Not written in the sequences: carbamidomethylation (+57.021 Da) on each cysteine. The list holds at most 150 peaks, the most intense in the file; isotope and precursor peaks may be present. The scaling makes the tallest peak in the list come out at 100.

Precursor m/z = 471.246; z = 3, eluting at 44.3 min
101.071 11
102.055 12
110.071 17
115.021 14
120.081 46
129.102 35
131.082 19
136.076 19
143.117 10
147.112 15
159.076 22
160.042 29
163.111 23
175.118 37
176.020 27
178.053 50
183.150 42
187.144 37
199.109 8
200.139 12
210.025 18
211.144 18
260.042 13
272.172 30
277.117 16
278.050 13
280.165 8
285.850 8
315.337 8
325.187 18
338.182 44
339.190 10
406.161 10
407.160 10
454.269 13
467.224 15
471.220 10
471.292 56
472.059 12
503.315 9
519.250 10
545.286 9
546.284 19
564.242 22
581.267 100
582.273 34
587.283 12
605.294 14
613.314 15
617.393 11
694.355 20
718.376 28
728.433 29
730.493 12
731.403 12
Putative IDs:
* AKFEELINEYR: 0.99
Theoretical neutral mass: 1410.7143 Da
Residues the ladder does not order: A1-K2, F3-E5
Annotated peaks: 102.06 = Imm-E | 120.08 = Imm-F | 136.08 = Imm-Y | 175.12 = y1 | 200.14 = b2 | 338.18 = y2 | 406.16 = internal FEE | 467.22 = y3 | 564.24 = y4-NH3 | 581.27 = y4 | 582.27 = y4 M+1 | 587.28 = b5-H2O | 605.29 = b5 | 694.36 = y5 | 718.38 = b6

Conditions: The peptides result from digestion with trypsin. The instrument was Q Exactive, and the fragmentation method was HCD.